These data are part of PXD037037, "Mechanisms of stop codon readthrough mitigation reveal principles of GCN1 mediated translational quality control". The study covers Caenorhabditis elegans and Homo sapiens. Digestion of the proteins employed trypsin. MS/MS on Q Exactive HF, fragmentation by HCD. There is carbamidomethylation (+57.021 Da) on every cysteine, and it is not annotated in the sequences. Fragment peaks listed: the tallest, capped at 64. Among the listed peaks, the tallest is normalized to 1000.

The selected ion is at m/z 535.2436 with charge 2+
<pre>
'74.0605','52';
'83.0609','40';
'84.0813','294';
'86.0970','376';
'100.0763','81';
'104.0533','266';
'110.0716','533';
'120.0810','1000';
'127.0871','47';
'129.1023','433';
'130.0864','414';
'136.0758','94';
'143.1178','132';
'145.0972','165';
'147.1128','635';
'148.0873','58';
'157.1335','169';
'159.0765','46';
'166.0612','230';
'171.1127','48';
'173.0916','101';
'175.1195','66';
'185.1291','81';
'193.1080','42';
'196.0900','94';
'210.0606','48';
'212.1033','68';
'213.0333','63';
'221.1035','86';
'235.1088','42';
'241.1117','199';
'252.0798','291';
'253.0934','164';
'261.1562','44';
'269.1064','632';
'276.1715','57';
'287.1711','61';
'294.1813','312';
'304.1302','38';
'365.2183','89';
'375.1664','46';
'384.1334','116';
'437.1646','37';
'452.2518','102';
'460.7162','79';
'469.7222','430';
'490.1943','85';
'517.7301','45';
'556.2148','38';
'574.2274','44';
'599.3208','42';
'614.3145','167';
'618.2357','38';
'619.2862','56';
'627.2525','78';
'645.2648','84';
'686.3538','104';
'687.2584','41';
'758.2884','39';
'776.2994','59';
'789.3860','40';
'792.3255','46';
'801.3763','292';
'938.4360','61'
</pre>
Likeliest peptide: MHDSFSAFK, confident
Modifications: none | Chemical formula: C48H68N12O14S | Theoretical neutral mass: 1068.4699 Da | Mass error: +2.6 ppm | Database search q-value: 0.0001 | Residues the ladder does not order: none
Explained peaks: 147.11 -> y1, 294.18 -> y2, 365.22 -> y3, 452.25 -> y4, 599.32 -> y5, 686.35 -> y6, 801.38 -> y7, 938.44 -> y8, 469.72 -> y8^2, 269.11 -> b2, 384.13 -> b3, 618.24 -> b5, 776.30 -> b7, 129.10 -> y1-H2O, 130.09 -> y1-NH3, 276.17 -> y2-H2O, 460.72 -> y8-H2O^2, 687.26 -> b6-H2O, 758.29 -> b7-H2O, 241.11 -> a2, 159.08 -> int(SA), 235.11 -> int(SF), 253.09 -> int(HD), 437.16 -> int(DSFS), 84.08 -> imm(K-NH3), 104.05 -> imm(M), 110.07 -> imm(H), 120.08 -> imm(F)